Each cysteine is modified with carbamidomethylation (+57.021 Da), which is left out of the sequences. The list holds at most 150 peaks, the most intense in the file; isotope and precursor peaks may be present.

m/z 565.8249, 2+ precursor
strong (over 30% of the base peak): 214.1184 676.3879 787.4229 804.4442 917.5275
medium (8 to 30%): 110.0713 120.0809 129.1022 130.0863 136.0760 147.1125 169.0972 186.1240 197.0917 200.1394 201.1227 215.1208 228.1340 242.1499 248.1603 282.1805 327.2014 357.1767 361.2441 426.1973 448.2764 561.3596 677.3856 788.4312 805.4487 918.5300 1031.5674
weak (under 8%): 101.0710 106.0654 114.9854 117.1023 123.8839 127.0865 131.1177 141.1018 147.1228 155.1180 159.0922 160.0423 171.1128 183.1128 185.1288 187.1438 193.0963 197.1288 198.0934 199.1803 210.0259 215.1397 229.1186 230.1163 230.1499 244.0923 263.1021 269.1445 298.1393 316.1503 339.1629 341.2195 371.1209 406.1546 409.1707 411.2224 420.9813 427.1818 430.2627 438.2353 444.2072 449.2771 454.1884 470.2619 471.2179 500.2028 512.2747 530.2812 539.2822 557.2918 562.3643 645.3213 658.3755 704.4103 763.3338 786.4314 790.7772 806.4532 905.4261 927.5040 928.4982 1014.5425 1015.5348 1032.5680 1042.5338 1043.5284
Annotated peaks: 214.1184 b2 | 804.4442 y7 | 676.3879 y6 | 917.5275 y8 | 787.4229 y7-NH3 | 248.1603 y2 | 197.0917 b2-NH3 | 448.2764 y4 | 561.3596 y5 | 200.1394 internal-NI-CO | 805.4487 y7 M+1 | 918.5300 y8 M+1 | 147.1125 y1 | 129.1022 y1-H2O | 788.4312 y7-NH3 M+1 | 186.1240 a2 | 201.1227 internal-LS | 361.2441 y3 | 1031.5674 y9 | 357.1767 internal-IQD | 327.2014 b3 | 228.1340 internal-NI | 677.3856 y6 M+1 | 215.1208 b2 M+1 | 130.0863 y1-NH3 | 242.1499 internal-IQ | 101.0710 imm(Q) | 1032.5680 y9 M+1 | 562.3643 y5 M+1 | 244.0923 internal-QD | 786.4314 y7-H2O | 187.1438 internal-LT-CO | 183.1128 internal-LS-H2O | 229.1186 internal-DL | 316.1503 internal-DLS | 1014.5425 y9-NH3 | 230.1499 y2-H2O | 298.1393 internal-DLS-H2O | 658.3755 y6-H2O | 806.4532 y7 M+2 | 449.2771 y4 M+1 | 197.1288 internal-LT-H2O | 215.1397 internal-LT | 198.0934 b2-NH3 M+1 | 438.2353 b4-NH3 | 470.2619 internal-IQDL | 444.2072 internal-QDLS | 471.2179 internal-NIQD | 430.2627 y4-H2O
Leading candidate: VNIQDLSLTK - very high
Modifications: none; Formula: C49H87N13O17; Theoretical neutral mass: 1129.6343 Da; Bonds covered: 9 of 9; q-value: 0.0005; Measured neutral mass: 1129.635 Da; Order not fixed by the main ion series: none

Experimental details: Proteins were proteolysed with trypsin. Measured on Q Exactive.